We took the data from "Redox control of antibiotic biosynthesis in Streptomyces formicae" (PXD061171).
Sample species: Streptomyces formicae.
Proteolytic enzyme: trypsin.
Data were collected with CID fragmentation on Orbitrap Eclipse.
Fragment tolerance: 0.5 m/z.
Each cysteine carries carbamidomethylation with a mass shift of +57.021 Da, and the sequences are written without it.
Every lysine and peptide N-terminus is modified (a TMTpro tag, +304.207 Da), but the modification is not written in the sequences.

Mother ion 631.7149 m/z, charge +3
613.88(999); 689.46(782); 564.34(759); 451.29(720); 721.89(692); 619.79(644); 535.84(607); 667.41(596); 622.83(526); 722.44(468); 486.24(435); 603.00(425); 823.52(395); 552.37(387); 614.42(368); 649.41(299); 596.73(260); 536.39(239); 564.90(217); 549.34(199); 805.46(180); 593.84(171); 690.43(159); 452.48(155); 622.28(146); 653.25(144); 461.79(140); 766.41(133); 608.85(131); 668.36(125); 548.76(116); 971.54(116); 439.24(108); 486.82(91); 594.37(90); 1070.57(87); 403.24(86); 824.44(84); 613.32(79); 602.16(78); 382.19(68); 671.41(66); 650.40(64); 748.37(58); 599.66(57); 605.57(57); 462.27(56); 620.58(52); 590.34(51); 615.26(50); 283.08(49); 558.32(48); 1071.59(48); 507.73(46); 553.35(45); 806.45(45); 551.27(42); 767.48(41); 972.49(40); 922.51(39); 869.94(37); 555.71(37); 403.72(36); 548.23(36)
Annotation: 613.88 is b11 2+, 689.46 is b4, 564.34 is b10 2+, 451.29 is y1, 721.89 is b13 2+, 535.84 is b9 2+, 667.41 is y3, 486.24 is b8 2+, 603.00 is y10 2+, 823.52 is y5, 552.37 is y2, 649.41 is y3-H2O, 805.46 is y5-H2O, 593.84 is y10-H2O 2+, 690.43 is b4 isotope, 452.48 is y1 isotope, 461.79 is y6 2+, 766.41 is y4, 668.36 is y3 isotope, 971.54 is b8, 1070.57 is b9, 824.44 is y5 isotope, 748.37 is y4-H2O, 590.34 is b3, 1071.59 is b9 isotope, 553.35 is y2 isotope, 767.48 is y4 isotope, 972.49 is b8 isotope, 922.51 is y6
First choice: TAIVPGGAVGVDTK, 99%
Intensity explained: 64% | Bonds covered: 8 of 13 | Observed mass: 1892.123 Da | Stretches of unproven order: T1-I3, P5-A8